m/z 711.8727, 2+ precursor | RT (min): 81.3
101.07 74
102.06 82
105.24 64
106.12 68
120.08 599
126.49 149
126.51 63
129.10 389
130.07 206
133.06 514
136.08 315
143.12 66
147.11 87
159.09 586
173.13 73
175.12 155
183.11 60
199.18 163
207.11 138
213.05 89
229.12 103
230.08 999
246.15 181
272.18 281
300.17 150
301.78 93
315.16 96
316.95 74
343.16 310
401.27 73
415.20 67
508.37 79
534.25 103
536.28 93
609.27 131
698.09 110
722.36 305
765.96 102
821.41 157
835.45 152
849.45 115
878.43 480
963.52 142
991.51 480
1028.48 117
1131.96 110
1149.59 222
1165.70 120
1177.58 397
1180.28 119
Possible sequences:
1. DNIIIDHGIWLN 0.99
Modifications: none
Bonds covered: 7 of 11
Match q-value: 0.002
From protein: Pentafunctional AROM polypeptide (SMACR_02366, A0A8S8ZL03)
Species: Sordaria macrospora
Observed mass: 1421.731 Da
Peptide ends: one end was not made by the enzyme
Explained peaks: 133.06 -> y1, 159.09 -> immonium W, 213.05 -> b2-NH3, 229.12 -> y2-NH3, 230.08 -> b2, 246.15 -> y2, 272.18 -> IW-CO internal, 300.17 -> IW internal, 315.16 -> a3, 343.16 -> b3, 415.20 -> y3-NH3, 722.36 -> y6-NH3, 821.41 -> b7, 878.43 -> b8, 963.52 -> a9, 991.51 -> b9, 1177.58 -> b10

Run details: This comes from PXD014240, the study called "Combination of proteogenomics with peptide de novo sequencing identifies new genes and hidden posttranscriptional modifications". The biological material was derived from Sordaria macrospora. The sample: strain: R19027 (wild type); genotype: wild type; genome: PRJNA391581; material: mycelium; time: 7 days; medium: BMM liquid medium; method: trypsin digestion, pH 8. The proteins underwent trypsin digestion.